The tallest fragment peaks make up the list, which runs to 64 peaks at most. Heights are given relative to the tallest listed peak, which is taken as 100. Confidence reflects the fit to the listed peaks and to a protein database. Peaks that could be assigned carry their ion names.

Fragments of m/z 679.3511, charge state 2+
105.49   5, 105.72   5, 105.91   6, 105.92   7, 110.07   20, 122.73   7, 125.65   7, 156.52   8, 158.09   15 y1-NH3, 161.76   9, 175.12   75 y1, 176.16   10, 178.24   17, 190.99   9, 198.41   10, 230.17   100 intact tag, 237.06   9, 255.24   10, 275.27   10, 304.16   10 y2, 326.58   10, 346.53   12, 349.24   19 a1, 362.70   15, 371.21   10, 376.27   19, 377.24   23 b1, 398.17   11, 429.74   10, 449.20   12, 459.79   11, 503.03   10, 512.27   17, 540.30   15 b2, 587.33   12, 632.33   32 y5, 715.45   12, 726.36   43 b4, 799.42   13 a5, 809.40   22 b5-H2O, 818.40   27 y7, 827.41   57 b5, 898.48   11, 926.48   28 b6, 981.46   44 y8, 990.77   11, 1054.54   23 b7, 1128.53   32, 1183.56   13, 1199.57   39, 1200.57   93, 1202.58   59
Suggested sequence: (+229.16)-FYGETVQER - 99%
Mods: a TMT 6/10/11-plex tag on the N-terminus | Chemical formula: C58[13C]4H93N14[15N]O19 | Mass error: -0.0 ppm | Matched intensity: 49% | Cleavages seen: 7 of 8 | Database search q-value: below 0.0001 | Residues the ladder does not order: G3-E4

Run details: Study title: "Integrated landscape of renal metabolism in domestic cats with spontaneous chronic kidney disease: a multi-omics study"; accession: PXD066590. Sample organism: Felis catus. The sample: material: kidney cortex. Enzyme: trypsin. Which instrument? Orbitrap Fusion Lumos.